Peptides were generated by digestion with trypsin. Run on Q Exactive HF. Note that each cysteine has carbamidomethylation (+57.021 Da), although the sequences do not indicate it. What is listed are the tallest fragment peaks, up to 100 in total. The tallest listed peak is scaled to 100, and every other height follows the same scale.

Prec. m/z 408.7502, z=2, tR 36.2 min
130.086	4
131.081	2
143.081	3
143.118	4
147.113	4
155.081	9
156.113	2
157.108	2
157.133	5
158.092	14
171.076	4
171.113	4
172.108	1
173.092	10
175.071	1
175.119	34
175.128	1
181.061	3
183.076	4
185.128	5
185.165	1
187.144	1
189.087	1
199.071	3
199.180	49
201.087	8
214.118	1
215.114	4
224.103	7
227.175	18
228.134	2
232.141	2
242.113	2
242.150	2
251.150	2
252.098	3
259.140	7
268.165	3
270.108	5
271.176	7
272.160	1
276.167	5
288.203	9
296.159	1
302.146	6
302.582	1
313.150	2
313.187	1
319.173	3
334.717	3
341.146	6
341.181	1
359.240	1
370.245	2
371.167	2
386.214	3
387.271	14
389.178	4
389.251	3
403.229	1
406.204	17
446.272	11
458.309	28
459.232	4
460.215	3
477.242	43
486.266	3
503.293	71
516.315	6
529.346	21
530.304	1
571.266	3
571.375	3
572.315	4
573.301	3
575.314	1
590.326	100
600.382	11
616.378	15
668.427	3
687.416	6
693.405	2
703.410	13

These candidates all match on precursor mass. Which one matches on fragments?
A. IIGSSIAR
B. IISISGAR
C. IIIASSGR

Choice C, IIIASSGR. The counts of b and y ions that match are 6 for A, 5 for B and 8 for C.

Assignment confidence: 99%
Annotation: 175.119 = y1; 232.141 = y2; 319.173 = y3; 406.204 = y4; 477.242 = y5; 590.326 = y6; 703.410 = y7; 227.175 = b2; 157.108 = y1-18; 158.092 = y1-17; 215.114 = y2-17; 302.146 = y3-17; 389.178 = y4-17; 459.232 = y5-18; 460.215 = y5-17; 572.315 = y6-18; 573.301 = y6-17; 199.180 = a2; 157.133 = int. IA-28; 175.071 = int. SS; 185.128 = int. IA; 272.160 = int. IAS
Probable second peptide in the scan: ESAAAVLR [z=2] - 288.203 = y2; 387.271 = y3; 458.309 = y4; 529.346 = y5; 600.382 = y6; 687.416 = y7